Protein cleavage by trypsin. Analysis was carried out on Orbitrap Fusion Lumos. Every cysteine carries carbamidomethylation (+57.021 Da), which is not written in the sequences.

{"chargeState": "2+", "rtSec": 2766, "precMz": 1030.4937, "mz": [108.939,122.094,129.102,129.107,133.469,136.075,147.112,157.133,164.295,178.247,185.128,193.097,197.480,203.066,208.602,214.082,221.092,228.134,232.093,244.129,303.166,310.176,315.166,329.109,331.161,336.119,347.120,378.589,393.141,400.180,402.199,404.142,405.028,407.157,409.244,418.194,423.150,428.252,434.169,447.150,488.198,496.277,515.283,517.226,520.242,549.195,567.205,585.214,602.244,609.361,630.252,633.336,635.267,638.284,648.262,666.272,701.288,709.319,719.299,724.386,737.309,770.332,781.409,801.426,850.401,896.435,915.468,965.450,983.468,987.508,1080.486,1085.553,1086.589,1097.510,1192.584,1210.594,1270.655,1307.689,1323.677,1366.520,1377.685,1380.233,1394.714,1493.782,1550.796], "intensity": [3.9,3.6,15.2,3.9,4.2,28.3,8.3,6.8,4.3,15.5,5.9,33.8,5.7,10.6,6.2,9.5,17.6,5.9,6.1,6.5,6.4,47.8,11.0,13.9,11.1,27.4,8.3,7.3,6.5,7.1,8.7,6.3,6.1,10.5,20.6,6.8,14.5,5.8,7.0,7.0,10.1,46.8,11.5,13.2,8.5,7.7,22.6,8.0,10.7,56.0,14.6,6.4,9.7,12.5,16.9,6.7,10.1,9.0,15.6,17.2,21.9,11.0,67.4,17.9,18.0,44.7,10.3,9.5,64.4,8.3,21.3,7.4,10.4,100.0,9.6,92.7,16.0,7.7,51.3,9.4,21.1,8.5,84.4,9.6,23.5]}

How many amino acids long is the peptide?
20 amino acid residues.

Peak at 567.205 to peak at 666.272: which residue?
A difference of 99.067 is observed; it matches valine (V), residue mass 99.068.

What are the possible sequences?
GYDSSGVALINSN[+0.9840]GDLSVYK
Reliability: 99%

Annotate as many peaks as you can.
1097.51 y10, 1210.59 y11, 1394.71 y13, 781.41 y7, 983.47 y9, 609.36 y5, 1323.68 y12, 310.18 y2, 496.28 y4, 896.44 y8, 193.10 a2, 136.08 immonium Y, 336.12 b3, 1550.80 y15, 567.21 b6, 737.31 b8, 1080.49 y10-NH3, 1377.69 y13-NH3, 409.24 y3, 850.40 b9, 221.09 b2, 724.39 y6, 648.26 b7-H2O, 719.30 b8-H2O, 129.10 y1-H2O, 423.15 b4, 331.16 internal SSGV, 315.17 internal INS, 203.07 internal DS, 1192.58 y11-H2O, 1493.78 y14, 965.45 y9-H2O, 214.08 internal SSG-H2O, 709.32 a8, 147.11 y1, 347.12 internal DSSG, 549.20 b6-H2O, 157.13 internal AL-CO, 666.27 b7, 244.13 internal SGV, 232.09 internal SSG, 228.13 internal IN, 185.13 internal AL, 428.25 internal LINS